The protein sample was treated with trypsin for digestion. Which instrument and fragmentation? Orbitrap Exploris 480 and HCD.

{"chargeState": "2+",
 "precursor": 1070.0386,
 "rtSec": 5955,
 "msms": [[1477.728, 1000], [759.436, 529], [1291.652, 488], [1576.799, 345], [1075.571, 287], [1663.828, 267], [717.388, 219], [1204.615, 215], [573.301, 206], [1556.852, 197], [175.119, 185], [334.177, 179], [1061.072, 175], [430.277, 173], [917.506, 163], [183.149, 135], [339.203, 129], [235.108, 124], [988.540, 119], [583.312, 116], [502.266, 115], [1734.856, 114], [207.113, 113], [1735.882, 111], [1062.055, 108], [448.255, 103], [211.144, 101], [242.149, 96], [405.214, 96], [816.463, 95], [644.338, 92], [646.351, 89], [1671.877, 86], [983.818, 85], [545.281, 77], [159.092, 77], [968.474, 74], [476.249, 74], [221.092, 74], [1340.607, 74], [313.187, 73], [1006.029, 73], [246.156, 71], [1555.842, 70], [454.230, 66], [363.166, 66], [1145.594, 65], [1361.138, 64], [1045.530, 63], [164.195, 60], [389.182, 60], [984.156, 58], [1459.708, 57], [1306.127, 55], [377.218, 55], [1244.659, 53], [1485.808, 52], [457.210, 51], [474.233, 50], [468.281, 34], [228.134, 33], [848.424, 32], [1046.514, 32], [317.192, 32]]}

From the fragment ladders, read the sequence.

The precursor ion (m/z 1070.0386, charge 2+) has a neutral mass of 2138.063 Da.

In the y series, reading runs from the C-terminus and begins at water plus a proton (19.018):
y1 175.119: +156.101 = R
y2 246.156: +71.037 = A
y3 317.192: +71.036 = A
y4 430.277: +113.085 = L/I
y6 646.351: +216.074 = a gap (could be C + L/I, or D + T, or E + S, in either order)
y7 717.388: +71.037 = A
y8 816.463: +99.075 = V
y9 917.506: +101.043 = T
y10 988.540: +71.034 = A
y11 1075.571: +87.031 = S
y12 1204.615: +129.044 = E
y13 1291.652: +87.037 = S
y14 1477.728: +186.076 = W
y15 1576.799: +99.071 = V
y16 1663.828: +87.029 = S
y17 1734.856: +71.028 = A
MH+ exceeds the last y ion by 404.21, corresponding to a gap of unknown composition

We read the b series from the N-terminus, starting from a proton (1.007):
b2 221.092: +220.085 = a gap (could be G + Y, in either order)
b3 334.177: +113.085 = L/I
b4 405.214: +71.037 = A
b5 476.249: +71.035 = A
b ion 848.424: +372.175 = tentatively W + W

Result: [220.085 Da]LAASVWSESATVA[216.074 Da]LAAR, incomplete where a mass is shown. I and L are not distinguished.

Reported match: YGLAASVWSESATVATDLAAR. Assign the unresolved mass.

220.085 = YG (calculated 220.085)
216.074 = TD (calculated 216.075)
Whole peptide: calculated 2138.064 Da, measured 2138.063.

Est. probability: 99%
Fragment assignments: [(159.092, "Imm-W"), (175.119, "y(1)+"), (221.092, "b(2)+"), (242.149, "int. GLA"), (246.156, "y(2)+"), (313.187, "int. GLAA"), (317.192, "y(3)+"), (334.177, "b(3)+"), (377.218, "a(4)+"), (405.214, "b(4)+"), (430.277, "y(4)+"), (448.255, "a(5)+"), (476.249, "b(5)+"), (644.338, "b(7)-H2O+"), (646.351, "y(6)+"), (717.388, "y(7)+"), (816.463, "y(8)+"), (848.424, "b(8)+"), (917.506, "y(9)+"), (988.540, "y(10)+"), (1075.571, "y(11)+"), (1204.615, "y(12)+"), (1291.652, "y(13)+"), (1459.708, "y(14)-H2O+"), (1477.728, "y(14)+"), (1576.799, "y(15)+"), (1663.828, "y(16)+"), (1734.856, "y(17)+")]